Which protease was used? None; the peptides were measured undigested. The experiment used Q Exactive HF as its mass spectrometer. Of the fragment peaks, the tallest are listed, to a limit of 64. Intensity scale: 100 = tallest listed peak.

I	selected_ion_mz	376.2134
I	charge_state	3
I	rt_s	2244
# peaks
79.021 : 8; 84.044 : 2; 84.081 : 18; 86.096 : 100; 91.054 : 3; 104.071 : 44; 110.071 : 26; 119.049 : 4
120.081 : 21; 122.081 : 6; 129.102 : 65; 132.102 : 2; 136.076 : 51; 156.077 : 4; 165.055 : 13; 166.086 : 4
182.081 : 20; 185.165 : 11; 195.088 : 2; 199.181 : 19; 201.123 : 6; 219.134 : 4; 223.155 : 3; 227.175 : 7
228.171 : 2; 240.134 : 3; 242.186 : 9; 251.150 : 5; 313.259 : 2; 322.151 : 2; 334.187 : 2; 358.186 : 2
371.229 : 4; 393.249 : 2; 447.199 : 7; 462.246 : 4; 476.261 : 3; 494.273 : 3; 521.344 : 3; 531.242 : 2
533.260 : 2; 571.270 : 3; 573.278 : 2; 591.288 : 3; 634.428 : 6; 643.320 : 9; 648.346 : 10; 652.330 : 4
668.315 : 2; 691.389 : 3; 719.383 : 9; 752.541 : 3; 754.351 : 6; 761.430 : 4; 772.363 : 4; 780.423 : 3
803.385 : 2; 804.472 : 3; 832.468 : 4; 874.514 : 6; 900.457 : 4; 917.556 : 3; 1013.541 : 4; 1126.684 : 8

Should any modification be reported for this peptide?
No, none.

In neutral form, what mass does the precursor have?
1125.618 Da, calculated as (m/z − 1.00728) × 3.

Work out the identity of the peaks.
  84.044 immonium E-H2O
  84.081 immonium K-NH3
  86.096 immonium L/I
  110.071 immonium H
  136.076 immonium Y
  182.081 y1
  195.088 int. HG
  199.181 a2
  227.175 b2
  242.186 int. LK
  334.187 int. PVH
  371.229 int. LKE
  447.199 y4
  462.246 int. PVHGA
  643.320 y6
  754.351 y7-H2O
  772.363 y7
  874.514 b8
  900.457 y8
  1013.541 y9

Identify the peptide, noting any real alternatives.
ILKEPVHGAY - confident
Further peaks fit a co-eluting peptide: HLKDIKVKF (3+), giving y1 166.086, b2 251.150, y3 393.249, b4 494.273, y4 521.344, y5 634.428